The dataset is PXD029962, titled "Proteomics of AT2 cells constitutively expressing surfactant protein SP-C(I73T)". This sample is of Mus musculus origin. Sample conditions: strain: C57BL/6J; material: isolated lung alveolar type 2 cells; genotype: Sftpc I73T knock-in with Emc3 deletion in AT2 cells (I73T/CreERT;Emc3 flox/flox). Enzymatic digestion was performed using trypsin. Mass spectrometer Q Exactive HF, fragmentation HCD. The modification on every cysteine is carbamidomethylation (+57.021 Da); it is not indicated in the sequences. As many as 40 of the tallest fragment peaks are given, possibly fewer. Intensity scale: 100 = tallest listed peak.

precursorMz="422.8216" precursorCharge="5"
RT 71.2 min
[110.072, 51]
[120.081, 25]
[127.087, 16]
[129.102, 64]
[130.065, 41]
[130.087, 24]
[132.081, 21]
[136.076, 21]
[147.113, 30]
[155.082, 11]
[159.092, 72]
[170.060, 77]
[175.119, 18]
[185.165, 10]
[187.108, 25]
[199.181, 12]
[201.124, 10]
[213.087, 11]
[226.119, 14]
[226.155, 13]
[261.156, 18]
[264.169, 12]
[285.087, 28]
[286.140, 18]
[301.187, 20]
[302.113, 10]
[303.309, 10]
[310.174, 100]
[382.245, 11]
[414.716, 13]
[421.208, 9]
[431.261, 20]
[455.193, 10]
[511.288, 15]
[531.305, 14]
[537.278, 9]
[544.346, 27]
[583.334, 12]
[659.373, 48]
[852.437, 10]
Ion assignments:
159.092 → W immonium
129.102 → y(1)-H2O
110.072 → H immonium
147.113 → y(1)
130.087 → y(1)-NH3
127.087 → a(2)
511.288 → b(5)
583.334 → y(4)
382.245 → b(4)
155.082 → b(2)
852.437 → y(7)
Shortlist:
1. GPKVEAPDVEVHGPDWHLK (confidence 90%)
PTMs: none
Calculated monoisotopic mass: 2109.0643 Da
Error: +3.4 ppm
Intensity explained: 32%
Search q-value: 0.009
Source protein: AHNAK nucleoprotein (Ahnak, E9Q616)
Protein positions: 1610-1628
Protein's organism: Mus musculus